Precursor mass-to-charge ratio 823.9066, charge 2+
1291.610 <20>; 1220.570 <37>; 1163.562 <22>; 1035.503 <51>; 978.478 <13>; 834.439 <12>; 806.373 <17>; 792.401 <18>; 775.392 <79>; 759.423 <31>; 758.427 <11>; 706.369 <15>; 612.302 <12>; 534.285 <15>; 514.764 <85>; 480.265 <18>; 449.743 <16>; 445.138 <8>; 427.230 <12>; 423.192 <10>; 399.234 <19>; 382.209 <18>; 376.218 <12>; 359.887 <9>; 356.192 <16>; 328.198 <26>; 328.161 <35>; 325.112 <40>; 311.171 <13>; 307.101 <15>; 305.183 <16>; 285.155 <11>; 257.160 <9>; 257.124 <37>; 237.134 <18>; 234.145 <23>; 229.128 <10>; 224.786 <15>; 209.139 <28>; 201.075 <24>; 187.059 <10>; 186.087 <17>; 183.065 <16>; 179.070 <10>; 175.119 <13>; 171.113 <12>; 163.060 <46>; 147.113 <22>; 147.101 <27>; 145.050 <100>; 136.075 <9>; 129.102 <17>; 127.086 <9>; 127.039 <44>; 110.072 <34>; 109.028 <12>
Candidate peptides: {"VAGGAAGGAGGSGAATSAAASK": 0.99}
PTMs: none
Elemental formula: C65H111N23O27
Protein match: TATA-binding protein interacting (TIP20) domain-containing protein (CHLRE_03g177053v5, A0A2K3DXH4)
Residues: 93-114
Taxon: Chlamydomonas reinhardtii
Precursor neutral mass: 1645.799 Da
Assignments: 147.113 (y1), 234.145 (y2), 305.183 (y3), 376.218 (y4), 534.285 (y6), 706.369 (y8), 834.439 (y10), 978.478 (y12), 1035.503 (y13), 1163.562 (y15), 1220.570 (y16), 1291.610 (y17), 171.113 (b2), 285.155 (b4), 356.192 (b5), 427.230 (b6), 612.302 (b9), 129.102 (y1-H2O), 257.160 (a4), 328.198 (a5), 399.234 (a6), 186.087 (int(AGG)), 257.124 (int(AGGA))

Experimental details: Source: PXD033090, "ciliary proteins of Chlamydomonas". The biological source of the sample is Chlamydomonas reinhardtii. Cleaved with trypsin. Instrument: Q Exactive HF; fragmentation: HCD.